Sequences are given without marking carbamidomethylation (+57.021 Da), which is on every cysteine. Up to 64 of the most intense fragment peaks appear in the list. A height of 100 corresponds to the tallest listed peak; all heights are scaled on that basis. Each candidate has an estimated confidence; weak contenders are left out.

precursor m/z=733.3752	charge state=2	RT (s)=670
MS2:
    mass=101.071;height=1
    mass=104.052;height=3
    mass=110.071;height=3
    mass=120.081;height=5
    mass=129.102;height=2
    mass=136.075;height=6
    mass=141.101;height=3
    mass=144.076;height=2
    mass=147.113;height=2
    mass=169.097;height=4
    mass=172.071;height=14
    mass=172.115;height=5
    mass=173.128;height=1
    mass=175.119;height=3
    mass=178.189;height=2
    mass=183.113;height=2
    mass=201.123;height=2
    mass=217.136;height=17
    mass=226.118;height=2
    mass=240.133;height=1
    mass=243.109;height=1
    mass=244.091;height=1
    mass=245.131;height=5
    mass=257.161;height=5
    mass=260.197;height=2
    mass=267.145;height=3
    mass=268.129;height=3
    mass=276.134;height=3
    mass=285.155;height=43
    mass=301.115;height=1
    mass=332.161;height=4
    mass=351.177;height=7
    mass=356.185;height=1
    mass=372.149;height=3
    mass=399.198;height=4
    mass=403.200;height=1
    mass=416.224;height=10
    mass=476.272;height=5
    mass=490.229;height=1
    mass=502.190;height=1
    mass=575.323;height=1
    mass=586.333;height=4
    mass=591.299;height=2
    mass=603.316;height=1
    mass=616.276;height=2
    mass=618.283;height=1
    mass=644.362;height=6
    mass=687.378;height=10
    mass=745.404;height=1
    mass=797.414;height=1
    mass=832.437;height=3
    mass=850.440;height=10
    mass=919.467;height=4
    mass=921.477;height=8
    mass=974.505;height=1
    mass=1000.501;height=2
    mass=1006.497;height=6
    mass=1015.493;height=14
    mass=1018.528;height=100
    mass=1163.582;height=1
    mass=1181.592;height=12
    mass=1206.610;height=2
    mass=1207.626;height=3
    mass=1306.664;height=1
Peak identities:
m/z 136.08: immonium Y
m/z 141.10: internal PA-CO
m/z 144.08: a2
m/z 169.10: internal PA
m/z 172.07: b2
m/z 175.12: y1
m/z 257.16: a3
m/z 267.15: b3-H2O
m/z 268.13: b3-NH3
m/z 285.16: b3
m/z 332.16: internal YPA
m/z 399.20: y4-NH3
m/z 416.22: y4
m/z 490.23: internal PAYTG
m/z 586.33: y6
m/z 591.30: y11 2+
m/z 603.32: internal PAYTGL
m/z 687.38: y7
m/z 832.44: y8-H2O
m/z 850.44: y8
m/z 921.48: y9
m/z 1018.53: y10
m/z 1163.58: y11-H2O
m/z 1181.59: y11
ID: NGLYPAYTGLPGSR
Estimated confidence: high, 99%
Next best: none close
Modified residues: none | Elemental formula: C66H100N18O20 | Matched intensity: 67% | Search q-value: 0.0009 | Measured neutral mass: 1464.736 Da | Order taken from the database: N1-G2, G9-L10, P11-S13

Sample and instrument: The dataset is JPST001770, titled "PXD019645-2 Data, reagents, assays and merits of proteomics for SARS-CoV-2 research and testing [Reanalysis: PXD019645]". Proteolysis was carried out with trypsin. The experiment used Orbitrap Fusion Lumos as its mass spectrometer.